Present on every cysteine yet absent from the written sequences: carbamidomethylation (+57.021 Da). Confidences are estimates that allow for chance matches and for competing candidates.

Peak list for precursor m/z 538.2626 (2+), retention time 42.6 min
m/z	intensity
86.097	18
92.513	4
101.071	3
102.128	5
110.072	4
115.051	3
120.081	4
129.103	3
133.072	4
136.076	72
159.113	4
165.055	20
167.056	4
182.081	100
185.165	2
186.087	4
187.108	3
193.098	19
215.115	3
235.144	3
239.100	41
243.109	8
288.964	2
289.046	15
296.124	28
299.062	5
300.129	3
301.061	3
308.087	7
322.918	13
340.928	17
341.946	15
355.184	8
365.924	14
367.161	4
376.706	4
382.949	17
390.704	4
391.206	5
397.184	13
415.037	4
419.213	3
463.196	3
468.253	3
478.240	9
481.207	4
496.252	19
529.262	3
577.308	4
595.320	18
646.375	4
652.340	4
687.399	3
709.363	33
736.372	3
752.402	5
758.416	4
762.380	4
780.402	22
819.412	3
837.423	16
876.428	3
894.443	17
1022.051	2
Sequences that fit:
1) THGTVVGGAGGY [0.75]
2) TGHTVVGGAGGY [0.15]
3) THTGVVGGAGGY [0.10]
The peaks leave doubt about the order of one residue pair.
Ion assignments (first sequence): {"immonium H": 110.072, "GG internal": 115.051, "immonium Y": 136.076, "y1": 182.081, "GGA internal": 186.087, "y2": 239.100, "GGAG internal": 243.109, "y3": 296.124, "b8^2": 355.184, "y4": 367.161, "b9^2": 390.704, "b4": 397.184, "b10^2": 419.213, "a5": 468.253, "b5-18": 478.240, "y6": 481.207, "b5": 496.252, "precursor-18^2": 529.262, "b6-18": 577.308, "b6": 595.320, "b7": 652.340, "b8": 709.363, "a9": 752.402, "b9": 780.402, "b10-18": 819.412, "b10": 837.423, "b11-18": 876.428, "b11": 894.443}

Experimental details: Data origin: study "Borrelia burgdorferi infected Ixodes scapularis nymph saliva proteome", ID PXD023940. Experimental condition: organism: Ixodes scapularis; material: saliva. Cleavage enzyme: trypsin. MS instrument: Q Exactive.